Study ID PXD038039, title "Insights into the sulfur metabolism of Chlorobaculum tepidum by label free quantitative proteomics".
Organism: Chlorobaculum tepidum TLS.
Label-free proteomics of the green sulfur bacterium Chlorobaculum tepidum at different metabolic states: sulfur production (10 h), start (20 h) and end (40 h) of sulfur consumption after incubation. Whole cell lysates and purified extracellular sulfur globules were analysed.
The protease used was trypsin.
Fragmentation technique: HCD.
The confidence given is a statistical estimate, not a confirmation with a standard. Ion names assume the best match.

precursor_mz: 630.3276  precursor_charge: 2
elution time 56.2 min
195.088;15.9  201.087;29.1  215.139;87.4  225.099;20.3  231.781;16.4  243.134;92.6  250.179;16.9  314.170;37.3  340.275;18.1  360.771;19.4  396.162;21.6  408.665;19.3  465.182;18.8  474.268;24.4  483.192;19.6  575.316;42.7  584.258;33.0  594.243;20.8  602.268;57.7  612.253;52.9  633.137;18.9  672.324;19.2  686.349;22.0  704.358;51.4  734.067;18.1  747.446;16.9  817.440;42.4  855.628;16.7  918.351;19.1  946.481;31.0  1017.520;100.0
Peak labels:
y9	1017.520
b2	243.134
a2	215.139
y6	704.358
y5	575.316
y7	817.440
b3	314.170
y8	946.481
int(EA)	201.087
y4	474.268
y6-H2O	686.349
Best hit: IEAEIETAQQK
ID confidence: 99%
Lower-ranked matches: -
Molecular formula: C53H90N14O21
Theoretical neutral mass: 1258.6405 Da
Matched intensity: 55%
Backbone bonds with an ion: 6 of 10
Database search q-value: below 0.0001
From protein: Chromosome partition protein Smc (smc, Q8KBS6)
Position in protein: 773-783
Precursor neutral mass: 1258.641 Da